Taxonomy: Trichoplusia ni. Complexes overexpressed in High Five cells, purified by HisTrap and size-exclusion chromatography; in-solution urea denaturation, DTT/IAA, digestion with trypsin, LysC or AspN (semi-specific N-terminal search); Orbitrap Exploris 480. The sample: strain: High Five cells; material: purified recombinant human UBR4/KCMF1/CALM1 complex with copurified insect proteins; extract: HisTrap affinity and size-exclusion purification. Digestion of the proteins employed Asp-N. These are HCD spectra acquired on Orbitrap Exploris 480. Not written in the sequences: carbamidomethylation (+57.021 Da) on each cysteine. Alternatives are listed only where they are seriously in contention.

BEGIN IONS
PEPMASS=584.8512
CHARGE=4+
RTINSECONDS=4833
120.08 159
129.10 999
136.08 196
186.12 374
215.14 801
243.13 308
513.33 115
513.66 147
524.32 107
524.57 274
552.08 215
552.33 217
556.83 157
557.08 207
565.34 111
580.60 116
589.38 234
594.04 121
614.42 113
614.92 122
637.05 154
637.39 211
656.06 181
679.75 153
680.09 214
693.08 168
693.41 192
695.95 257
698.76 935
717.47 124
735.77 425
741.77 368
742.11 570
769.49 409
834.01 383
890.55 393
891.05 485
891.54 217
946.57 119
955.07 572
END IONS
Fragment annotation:
120.08	imm(F)
129.10	y1-18
136.08	imm(Y)
186.12	int(GK)
215.14	a2
243.13	b2
513.33	y12^3
513.66	y12^3 M+1
524.32	y17^4
580.60	precursor-17^4
589.38	y5
594.04	y14^3
614.42	y10^2
614.92	y10^2 M+1
637.05	y15^3
637.39	y15^3 M+1
679.75	y16^3
680.09	y16^3 M+1
695.95	y11^2
698.76	y17^3
717.47	y6
741.77	y18^3
742.11	y18^3 M+1
769.49	y12^2
834.01	y13^2
890.55	y14^2
891.05	y14^2 M+1
946.57	y15-17^2
955.07	y15^2
Leading candidate: LEGKELEFYLRKIKSKRAK, probability 99%
Elemental formula: C107H182N30O28
Precursor error: +0.7 ppm
Intensity explained: 80%
Bond coverage: 11 of 18
Protein: 40S ribosomal protein S8 (LOC113492881, A0A7E5VDL2)
Observed mass: 2335.376 Da
Termini: one end was not made by the enzyme
Order not fixed by the main ion series: L10-I13, S15-K19